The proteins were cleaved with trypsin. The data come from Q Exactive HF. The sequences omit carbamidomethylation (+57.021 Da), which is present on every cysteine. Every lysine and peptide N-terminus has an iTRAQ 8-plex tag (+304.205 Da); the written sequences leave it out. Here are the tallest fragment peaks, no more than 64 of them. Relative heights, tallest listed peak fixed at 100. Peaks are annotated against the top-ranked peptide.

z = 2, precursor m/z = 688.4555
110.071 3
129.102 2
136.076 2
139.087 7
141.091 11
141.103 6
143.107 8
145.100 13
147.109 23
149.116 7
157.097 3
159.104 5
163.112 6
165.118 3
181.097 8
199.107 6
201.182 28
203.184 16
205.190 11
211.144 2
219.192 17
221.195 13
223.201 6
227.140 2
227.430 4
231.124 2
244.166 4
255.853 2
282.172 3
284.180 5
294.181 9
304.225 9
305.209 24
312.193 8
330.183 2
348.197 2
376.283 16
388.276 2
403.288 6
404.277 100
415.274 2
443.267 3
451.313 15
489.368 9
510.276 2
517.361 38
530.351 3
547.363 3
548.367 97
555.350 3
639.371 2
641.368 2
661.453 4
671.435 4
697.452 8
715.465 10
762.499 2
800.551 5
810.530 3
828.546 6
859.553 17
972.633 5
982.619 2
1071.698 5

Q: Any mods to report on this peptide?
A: No reportable modification.

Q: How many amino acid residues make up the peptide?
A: It has 7 residues.

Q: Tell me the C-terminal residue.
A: Lysine, symbol K.

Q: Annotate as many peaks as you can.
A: 181.097 int. PT-H2O; 199.107 int. PT; 211.144 int. LP; 305.209 tag ion; 376.283 a1; 404.277 b1; 451.313 y1; 489.368 a2; 517.361 b2; 548.367 y2; 661.453 y3; 697.452 b4-H2O; 715.465 b4; 762.499 y4; 800.551 a5; 810.530 b5-H2O; 828.546 b5; 859.553 y5; 972.633 y6

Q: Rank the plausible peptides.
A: VLPTIPK (0.99)

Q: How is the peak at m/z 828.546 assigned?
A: Ion b5 is the peak at m/z 828.546: the first 5 residues (VLPTI), charge 1+.

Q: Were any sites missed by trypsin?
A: No.